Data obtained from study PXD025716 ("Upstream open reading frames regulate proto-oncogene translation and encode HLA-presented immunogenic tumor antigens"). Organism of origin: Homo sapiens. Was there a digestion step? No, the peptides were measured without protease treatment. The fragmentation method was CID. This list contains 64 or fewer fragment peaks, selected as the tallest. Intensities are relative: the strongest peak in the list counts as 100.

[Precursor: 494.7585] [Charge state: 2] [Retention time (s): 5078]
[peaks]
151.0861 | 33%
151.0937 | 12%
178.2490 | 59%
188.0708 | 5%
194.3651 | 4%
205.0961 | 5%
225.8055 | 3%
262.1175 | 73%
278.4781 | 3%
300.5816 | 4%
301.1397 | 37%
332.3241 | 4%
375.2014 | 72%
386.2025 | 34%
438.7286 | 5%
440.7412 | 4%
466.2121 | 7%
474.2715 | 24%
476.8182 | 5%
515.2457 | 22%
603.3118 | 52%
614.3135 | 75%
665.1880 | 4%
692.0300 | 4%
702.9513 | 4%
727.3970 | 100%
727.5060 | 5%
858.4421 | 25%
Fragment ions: 727.3970 is b7, 614.3135 is b6, 262.1175 is y2, 375.2014 is y3, 603.3118 is y5, 386.2025 is b4, 474.2715 is y4, 515.2457 is b5, 205.0961 is y1
Interpretation: GSLQEVIGW
Estimated probability: 0.99
Formula: C45H69N11O14
Calculated mass: 987.5025 Da
Matched intensity: 67%
From protein: E3 ubiquitin-protein ligase HERC2 (HERC2, O95714)
Residues: 420-428
Order not fixed by the main ion series: G1-Q4